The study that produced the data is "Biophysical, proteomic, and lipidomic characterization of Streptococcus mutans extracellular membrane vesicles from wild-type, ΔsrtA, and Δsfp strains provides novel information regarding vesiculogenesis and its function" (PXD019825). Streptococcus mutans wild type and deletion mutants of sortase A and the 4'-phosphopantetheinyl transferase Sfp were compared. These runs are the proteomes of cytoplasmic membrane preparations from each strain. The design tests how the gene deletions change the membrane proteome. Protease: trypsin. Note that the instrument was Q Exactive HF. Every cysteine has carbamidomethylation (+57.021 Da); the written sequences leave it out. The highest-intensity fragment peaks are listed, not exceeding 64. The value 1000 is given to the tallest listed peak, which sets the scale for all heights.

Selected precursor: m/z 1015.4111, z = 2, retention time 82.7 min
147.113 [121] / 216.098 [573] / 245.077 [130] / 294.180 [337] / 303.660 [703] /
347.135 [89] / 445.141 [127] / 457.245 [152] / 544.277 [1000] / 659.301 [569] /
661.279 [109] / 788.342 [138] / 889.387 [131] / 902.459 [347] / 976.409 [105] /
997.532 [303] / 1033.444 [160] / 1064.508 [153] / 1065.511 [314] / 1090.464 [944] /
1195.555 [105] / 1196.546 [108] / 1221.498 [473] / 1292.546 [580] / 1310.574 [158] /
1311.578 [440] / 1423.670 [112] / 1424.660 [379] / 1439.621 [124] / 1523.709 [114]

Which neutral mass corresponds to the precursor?
The value is 2028.808 Da, the product of (m/z − 1.00728) and 2.

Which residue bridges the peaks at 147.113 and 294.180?
Gap: 147.067 | Match: phenylalanine (F) | Residue mass: 147.068

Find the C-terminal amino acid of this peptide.
K (lysine).

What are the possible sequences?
{"TNMDEFAMGGSTEN(deam)SYFK": "99%"}

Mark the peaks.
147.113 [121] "y1" / 216.098 [573] "b2" / 245.077 [130] "DE internal" / 294.180 [337] "y2" / 303.660 [703] "unassigned" /
347.135 [89] "b3" / 445.141 [127] "b4-NH3" / 457.245 [152] "y3" / 544.277 [1000] "y4" / 659.301 [569] "y5" /
661.279 [109] "unassigned" / 788.342 [138] "y6" / 889.387 [131] "y7" / 902.459 [347] "unassigned" / 976.409 [105] "y8" /
997.532 [303] "unassigned" / 1033.444 [160] "y9" / 1064.508 [153] "unassigned" / 1065.511 [314] "unassigned" / 1090.464 [944] "y10" /
1195.555 [105] "unassigned" / 1196.546 [108] "unassigned" / 1221.498 [473] "y11" / 1292.546 [580] "y12" / 1310.574 [158] "unassigned" /
1311.578 [440] "unassigned" / 1423.670 [112] "unassigned" / 1424.660 [379] "unassigned" / 1439.621 [124] "y13" / 1523.709 [114] "unassigned"

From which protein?
Glutamyl-tRNA(Gln) amidotransferase subunit A (gatA, Q8DSG5), residues 120 to 137.